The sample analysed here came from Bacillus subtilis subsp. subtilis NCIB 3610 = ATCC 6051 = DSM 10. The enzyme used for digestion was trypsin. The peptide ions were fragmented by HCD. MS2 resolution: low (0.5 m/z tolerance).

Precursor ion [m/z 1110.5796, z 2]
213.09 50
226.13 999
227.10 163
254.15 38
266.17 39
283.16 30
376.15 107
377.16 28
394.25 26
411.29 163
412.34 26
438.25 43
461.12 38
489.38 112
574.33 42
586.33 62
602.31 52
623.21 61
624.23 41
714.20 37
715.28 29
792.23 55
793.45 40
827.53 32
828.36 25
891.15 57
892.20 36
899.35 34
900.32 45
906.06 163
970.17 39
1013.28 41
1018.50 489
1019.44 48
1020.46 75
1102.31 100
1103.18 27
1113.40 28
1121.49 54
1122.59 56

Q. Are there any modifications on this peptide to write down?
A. No, none to report.

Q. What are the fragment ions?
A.
  574.33 y4
  792.23 y6 +SM
  1020.46 y8 +EV
  1121.49 y9 +T
  1018.50 y17²⁺
  283.16 b3 +GKP
  623.21 b6 +KPD
  899.35 b8 +YL
  266.17 b3-NH3
  411.29 y3 or b4

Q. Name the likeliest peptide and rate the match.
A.
* GKPKPDYLISTEVSMYHVR (99%)

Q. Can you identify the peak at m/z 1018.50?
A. Assignment for m/z 1018.50: y17²⁺, i.e. the last 17 residues (PKPDYLISTEVSMYHVR), charge 2+.

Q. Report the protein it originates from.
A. Heme-degrading monooxygenase HmoA (hmoA, O31534), residues 81 to 99.